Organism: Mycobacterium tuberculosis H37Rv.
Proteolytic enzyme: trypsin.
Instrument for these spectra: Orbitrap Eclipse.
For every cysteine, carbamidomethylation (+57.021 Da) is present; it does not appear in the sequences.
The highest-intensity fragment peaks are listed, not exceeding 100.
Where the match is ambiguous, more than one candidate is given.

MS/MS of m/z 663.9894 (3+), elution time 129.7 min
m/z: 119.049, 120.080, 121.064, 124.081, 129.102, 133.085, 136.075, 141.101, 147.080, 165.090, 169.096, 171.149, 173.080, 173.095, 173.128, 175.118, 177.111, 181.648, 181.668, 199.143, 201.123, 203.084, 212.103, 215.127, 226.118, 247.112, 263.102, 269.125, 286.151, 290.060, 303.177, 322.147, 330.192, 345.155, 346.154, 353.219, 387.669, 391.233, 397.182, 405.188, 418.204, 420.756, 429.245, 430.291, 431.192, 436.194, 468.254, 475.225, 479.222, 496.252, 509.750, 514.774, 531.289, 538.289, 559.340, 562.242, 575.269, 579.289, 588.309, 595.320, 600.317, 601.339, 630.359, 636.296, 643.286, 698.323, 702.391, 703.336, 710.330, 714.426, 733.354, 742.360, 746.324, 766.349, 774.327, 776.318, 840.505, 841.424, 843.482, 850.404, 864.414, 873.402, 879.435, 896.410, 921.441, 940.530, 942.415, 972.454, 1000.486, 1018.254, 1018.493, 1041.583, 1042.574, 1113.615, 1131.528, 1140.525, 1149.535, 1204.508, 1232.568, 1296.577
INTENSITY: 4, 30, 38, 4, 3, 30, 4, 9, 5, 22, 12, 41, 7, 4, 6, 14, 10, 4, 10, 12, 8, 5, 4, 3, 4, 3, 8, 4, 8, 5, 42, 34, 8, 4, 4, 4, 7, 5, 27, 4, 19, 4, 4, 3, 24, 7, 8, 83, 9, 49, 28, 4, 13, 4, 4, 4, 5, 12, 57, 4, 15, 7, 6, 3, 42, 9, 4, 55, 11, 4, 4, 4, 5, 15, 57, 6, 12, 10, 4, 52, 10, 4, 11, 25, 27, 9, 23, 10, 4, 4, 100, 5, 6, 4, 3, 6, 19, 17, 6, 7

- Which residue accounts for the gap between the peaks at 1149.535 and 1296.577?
  It works out to 147.042, which fits methionine (M) with oxidation (residue mass 147.035).

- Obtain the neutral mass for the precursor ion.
  First m/z − 1.00728, then × 3: 1988.946 Da.

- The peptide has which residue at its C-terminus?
  The residue is arginine (R).

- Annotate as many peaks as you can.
  y1 +R 175.118; y3 +AG 303.177; y4 +D 418.204; y5 +G 475.225; y6 +I 588.309; y7 +D 703.336; y8 +F 850.404; y9 +A 921.441; y10 +P 1018.493; y10^2+ 509.750; y11 +M 1149.535; y11^2+ 575.269; y12 +M[+15.9949] 1296.577; y13^2+ +V 698.323; y18^2+ 896.410; b2 +VV 199.143; b4 +PG 353.219; b7 +GGQ 595.320; b9 +VM[+15.9949] 841.424; b10 +M 972.454; y3-NH3 286.151; y10-H2O 1000.486; y11-H2O 1131.528; y12-CH4SO 1232.568; y18-CH4SO^2+ 864.414; a2 171.149; internal PA-CO 141.101; internal PA 169.096; internal PGG 212.103; internal VM[+15.9949] 247.112; internal FD 263.102; internal PGGG 269.125; internal PGGGQ 397.182; internal PAFD 431.192; internal PGGGQV 496.252; imm. F 120.080

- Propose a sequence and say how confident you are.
  VVPGGGQVM[+15.9949]MPAFDIGDAGR (prob. 0.99)

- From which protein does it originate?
  Putative glyoxylase CFP32 (cfp32, P9WIR3), residues 93 to 112.

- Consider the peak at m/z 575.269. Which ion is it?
  m/z 575.269 is labelled y11^2+, which refers to the last 11 residues (MPAFDIGDAGR), charge 2+.

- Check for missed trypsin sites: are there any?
  None were missed.